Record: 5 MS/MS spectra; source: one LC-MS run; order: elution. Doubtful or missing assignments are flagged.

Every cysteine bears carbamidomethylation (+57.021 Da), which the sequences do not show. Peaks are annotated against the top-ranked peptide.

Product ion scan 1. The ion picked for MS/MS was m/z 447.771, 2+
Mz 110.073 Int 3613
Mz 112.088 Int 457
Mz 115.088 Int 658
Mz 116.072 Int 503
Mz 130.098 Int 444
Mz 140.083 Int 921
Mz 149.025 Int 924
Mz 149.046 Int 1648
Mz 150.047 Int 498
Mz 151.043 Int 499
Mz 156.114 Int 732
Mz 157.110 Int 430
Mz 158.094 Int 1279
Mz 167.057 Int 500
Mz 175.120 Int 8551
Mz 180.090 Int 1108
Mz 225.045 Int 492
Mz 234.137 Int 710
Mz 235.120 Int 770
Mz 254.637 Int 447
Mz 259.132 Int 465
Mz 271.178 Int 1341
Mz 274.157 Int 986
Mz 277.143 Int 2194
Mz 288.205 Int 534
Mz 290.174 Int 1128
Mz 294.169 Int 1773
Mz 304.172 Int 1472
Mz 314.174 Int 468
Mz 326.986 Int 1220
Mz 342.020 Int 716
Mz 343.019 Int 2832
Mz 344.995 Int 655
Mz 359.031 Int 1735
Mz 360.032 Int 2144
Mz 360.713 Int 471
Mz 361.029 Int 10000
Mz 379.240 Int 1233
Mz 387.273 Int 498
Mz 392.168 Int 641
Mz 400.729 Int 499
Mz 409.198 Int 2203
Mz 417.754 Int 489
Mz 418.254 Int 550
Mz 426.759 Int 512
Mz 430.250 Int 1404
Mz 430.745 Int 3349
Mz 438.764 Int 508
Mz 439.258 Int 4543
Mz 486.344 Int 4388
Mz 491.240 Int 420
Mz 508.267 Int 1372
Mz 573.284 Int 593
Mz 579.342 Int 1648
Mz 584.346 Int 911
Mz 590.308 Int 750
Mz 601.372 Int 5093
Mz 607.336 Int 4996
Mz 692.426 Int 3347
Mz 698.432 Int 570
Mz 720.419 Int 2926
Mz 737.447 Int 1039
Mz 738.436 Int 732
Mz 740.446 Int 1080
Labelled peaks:
y(1) +R: 175.120
y(2) +I: 288.205
y(3) +V: 387.273
y(4) +V: 486.344
y(5) +D: 601.372
y(6)++ +R: 379.240
b(2) +HR: 294.169
b(3) +D: 409.198
b(4) +V: 508.267
b(4)++: 254.637
b(5) +V: 607.336
b(5)++: 304.172
b(6) +I: 720.419
b(6)++: 360.713
y(1)-H2O: 157.110
y(1)-NH3: 158.094
y(2)-NH3: 271.178
y(5)-NH3: 584.346
y(6)-NH3: 740.446
b(2)-NH3: 277.143
b(3)-NH3: 392.168
b(4)-NH3: 491.240
b(5)-NH3: 590.308
a(5): 579.342
a(6): 692.426
p-H2O++: 438.764
p-NH3++: 439.258
internal-DVV: 314.174
H immonium: 110.073
R-NH3 immonium: 112.088
Likeliest peptide: HRDVVIR
Probability correct: 99%
Elemental formula: C38H67N15O10
Share of listed intensity explained: 59%
Source protein: 3-hydroxyanthranilate 3,4-dioxygenase (HAAO, P46952)
Residues: 72-78
Neutral mass: 893.527 Da
Order taken from the database: none

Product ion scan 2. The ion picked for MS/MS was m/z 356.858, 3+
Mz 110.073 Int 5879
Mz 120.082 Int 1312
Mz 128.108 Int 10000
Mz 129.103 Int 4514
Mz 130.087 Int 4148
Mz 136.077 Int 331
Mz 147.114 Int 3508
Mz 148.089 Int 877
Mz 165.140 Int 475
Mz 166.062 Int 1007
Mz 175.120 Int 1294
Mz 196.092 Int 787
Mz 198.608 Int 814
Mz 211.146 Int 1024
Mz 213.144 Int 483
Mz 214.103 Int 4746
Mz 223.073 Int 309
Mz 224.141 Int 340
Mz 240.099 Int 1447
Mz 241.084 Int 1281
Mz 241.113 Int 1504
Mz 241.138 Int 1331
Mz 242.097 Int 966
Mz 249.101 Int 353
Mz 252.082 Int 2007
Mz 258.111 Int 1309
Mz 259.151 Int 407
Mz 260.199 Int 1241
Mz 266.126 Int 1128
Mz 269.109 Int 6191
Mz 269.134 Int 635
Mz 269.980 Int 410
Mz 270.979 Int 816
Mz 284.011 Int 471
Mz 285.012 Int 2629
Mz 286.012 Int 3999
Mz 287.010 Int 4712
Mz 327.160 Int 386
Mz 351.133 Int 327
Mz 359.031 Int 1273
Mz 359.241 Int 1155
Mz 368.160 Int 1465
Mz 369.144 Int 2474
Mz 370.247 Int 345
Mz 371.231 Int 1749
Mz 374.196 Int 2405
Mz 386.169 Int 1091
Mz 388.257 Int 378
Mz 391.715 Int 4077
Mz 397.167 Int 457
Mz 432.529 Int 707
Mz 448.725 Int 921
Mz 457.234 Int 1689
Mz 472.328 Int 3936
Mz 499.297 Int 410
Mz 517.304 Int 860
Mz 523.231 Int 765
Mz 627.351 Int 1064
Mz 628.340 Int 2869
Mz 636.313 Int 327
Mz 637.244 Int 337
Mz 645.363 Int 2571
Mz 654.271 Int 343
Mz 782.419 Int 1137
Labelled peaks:
y(1) +K: 147.114
y(2) +L: 260.199
y(3) +Q: 388.257
y(4) +E: 517.304
y(4)++: 259.151
y(5) +Q: 645.363
y(6) +H: 782.419
y(6)++: 391.715
y(7)++ +M: 457.234
y(1)-H2O: 129.103
y(1)-NH3: 130.087
y(3)-H2O: 370.247
y(3)-NH3: 371.231
y(4)-H2O: 499.297
y(5)-H2O: 627.351
y(5)-NH3: 628.340
y(7)-NH3++: 448.725
b(2)-H2O: 269.134
a(1): 128.108
internal-QEQ-H2O: 368.160
internal-QEQ: 386.169
internal-MHQ: 397.167
internal-HQEQ: 523.231
H immonium: 110.073
Likeliest peptide: (ac)-LMHQEQLK
Probability correct: 99%
Elemental formula: C46H77N13O14S
Share of listed intensity explained: 47%
Source protein: 3-hydroxyanthranilate 3,4-dioxygenase (HAAO, P46952)
Residues: 26-33
Neutral mass: 1067.552 Da
Order taken from the database: none

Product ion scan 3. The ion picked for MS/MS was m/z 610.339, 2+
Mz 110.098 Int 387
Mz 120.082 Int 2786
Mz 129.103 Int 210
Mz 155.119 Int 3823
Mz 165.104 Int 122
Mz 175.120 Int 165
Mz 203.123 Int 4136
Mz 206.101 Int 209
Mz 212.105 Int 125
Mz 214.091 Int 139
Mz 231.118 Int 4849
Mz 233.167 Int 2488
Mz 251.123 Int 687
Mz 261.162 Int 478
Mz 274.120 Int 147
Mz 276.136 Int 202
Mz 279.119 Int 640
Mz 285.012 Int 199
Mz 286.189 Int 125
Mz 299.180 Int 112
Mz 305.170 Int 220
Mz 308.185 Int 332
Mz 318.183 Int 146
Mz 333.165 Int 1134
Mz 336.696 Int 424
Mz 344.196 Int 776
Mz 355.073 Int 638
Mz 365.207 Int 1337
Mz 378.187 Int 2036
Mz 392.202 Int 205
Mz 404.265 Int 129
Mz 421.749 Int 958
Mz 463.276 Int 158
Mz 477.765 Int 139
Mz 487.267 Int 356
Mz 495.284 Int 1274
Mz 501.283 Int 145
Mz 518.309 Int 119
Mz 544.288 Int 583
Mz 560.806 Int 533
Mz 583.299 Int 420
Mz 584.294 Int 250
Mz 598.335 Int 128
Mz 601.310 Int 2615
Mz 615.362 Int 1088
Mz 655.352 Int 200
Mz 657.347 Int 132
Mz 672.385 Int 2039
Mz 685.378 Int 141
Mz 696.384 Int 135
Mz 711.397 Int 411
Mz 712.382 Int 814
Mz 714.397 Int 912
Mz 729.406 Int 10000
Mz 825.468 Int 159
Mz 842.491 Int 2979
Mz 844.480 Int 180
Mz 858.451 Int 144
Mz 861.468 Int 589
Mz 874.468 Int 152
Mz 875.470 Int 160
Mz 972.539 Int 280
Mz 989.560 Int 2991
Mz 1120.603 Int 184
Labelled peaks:
y(3) +TRK: 404.265
y(4) +N: 518.309
y(5) +P: 615.362
y(5)++: 308.185
y(6) +G: 672.385
y(6)++: 336.696
y(7) +G: 729.406
y(7)++: 365.207
y(8) +I: 842.491
y(8)++: 421.749
y(9) +F: 989.560
y(9)++: 495.284
y(10) +M: 1120.603
y(10)++: 560.806
b(2) +VM: 231.118
b(3) +F: 378.187
y(1)-H2O: 129.103
y(2)-NH3: 286.189
y(4)-NH3: 501.283
y(5)-NH3: 598.335
y(5)-H2O++: 299.180
y(6)-NH3: 655.352
y(7)-H2O: 711.397
y(7)-NH3: 712.382
y(8)-NH3: 825.468
y(9)-NH3: 972.539
a(2): 203.123
internal-PN: 212.105
internal-FI-CO: 233.167
internal-MF-CO: 251.123
internal-FI: 261.162
internal-MF: 279.119
internal-FIG: 318.183
internal-MFI: 392.202
F immonium: 120.082
Likeliest peptide: VMFIGGPNTRK
Probability correct: 99%
Elemental formula: C54H90N16O14S
Share of listed intensity explained: 75%
Source protein: 3-hydroxyanthranilate 3,4-dioxygenase (HAAO, P46952)
Residues: 34-44
Neutral mass: 1218.663 Da
Order taken from the database: T9-K11

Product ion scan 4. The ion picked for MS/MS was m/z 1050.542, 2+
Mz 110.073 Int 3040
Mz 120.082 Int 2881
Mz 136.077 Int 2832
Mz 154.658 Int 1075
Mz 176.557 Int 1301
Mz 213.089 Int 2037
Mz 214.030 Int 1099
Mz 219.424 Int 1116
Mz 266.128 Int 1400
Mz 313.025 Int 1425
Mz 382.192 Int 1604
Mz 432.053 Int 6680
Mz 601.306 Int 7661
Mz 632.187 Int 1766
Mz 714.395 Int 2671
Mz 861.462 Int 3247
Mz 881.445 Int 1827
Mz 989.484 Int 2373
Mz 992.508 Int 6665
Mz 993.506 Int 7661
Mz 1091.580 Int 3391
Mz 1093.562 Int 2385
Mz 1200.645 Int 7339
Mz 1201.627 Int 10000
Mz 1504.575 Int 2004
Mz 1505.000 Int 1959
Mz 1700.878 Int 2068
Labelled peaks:
y(6): 601.306
y(7) +I: 714.395
y(8) +F: 861.462
y(9) +M: 992.508
y(10) +V: 1091.580
y(17)++: 993.506
b(3) +LMH: 382.192
y(15)-NH3: 1700.878
internal-HQ: 266.128
H immonium: 110.073
F immonium: 120.082
Likeliest peptide: LMHQEQLKVMFIGGPNTR as its M+1 isotope
Probability correct: 35%
Alternative assignments: LMHQEQ(deam)LKVMFIGGPNTR (30%); LMHQ(deam)EQLKVMFIGGPNTR (25%)
Source protein: 3-hydroxyanthranilate 3,4-dioxygenase (HAAO, P46952)
Residues: 26-43
Neutral mass: 2099.069 Da (M+1 peak)

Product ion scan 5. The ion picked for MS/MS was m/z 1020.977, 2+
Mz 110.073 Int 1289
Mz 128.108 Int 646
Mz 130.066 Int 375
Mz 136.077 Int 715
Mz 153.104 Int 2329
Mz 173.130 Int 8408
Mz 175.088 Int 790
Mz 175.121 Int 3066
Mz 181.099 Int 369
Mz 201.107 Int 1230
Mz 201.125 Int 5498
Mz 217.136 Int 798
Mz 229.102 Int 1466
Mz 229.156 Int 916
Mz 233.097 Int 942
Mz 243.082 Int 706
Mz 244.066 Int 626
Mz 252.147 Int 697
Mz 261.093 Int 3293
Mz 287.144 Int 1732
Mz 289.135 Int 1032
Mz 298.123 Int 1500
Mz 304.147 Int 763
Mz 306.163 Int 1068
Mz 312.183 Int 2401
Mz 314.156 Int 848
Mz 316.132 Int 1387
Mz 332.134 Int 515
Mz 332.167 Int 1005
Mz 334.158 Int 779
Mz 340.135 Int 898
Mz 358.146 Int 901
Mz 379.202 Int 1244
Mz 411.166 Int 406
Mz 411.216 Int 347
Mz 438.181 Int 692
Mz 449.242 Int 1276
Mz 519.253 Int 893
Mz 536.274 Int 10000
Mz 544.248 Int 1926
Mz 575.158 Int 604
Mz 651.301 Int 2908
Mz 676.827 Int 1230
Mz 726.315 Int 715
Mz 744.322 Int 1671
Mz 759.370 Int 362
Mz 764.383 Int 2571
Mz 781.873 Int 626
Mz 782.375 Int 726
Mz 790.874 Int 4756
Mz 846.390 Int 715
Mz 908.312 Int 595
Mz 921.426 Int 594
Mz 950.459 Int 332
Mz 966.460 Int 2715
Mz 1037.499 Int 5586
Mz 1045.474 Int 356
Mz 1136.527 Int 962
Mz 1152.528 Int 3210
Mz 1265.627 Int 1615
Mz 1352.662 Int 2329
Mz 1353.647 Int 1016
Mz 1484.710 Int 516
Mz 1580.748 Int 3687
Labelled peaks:
y(1) +R: 175.121
y(2) +H: 312.183
y(3) +H: 449.242
y(4) +S: 536.274
y(5) +D: 651.301
y(6) +L: 764.383
y(7) +W(ox): 966.460
y(8) +A: 1037.499
y(8)++: 519.253
y(9) +D: 1152.528
y(11)++ +SL: 676.827
y(13) +PM: 1580.748
y(13)++: 790.874
b(2) +SI: 201.125
b(3) +M: 332.167
y(13)-H2O++: 781.873
y(14)-H2O++: 846.390
b(3)-H2O: 314.156
a(2): 173.130
internal-PM-CO: 201.107
internal-PM: 229.102
internal-ME-CO: 233.097
internal-ME-H2O: 243.082
internal-ME: 261.093
internal-MEP-H2O: 340.135
internal-MEP: 358.146
internal-PMSLD: 544.248
H immonium: 110.073
y(13)-H2O++ isotope: 782.375
Likeliest peptide: SIMEPMSLDAW(ox)LDSHHR
Probability correct: 99%
Elemental formula: C87H133N25O28S2
Share of listed intensity explained: 70%
Source protein: 3-hydroxyanthranilate 3,4-dioxygenase (HAAO, P46952)
Residues: 176-192
Neutral mass: 2039.939 Da
Order taken from the database: S1-I2, P5-M6, S7-L8

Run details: Source species: Homo sapiens. Cleaved with trypsin. Fragmentation: HCD.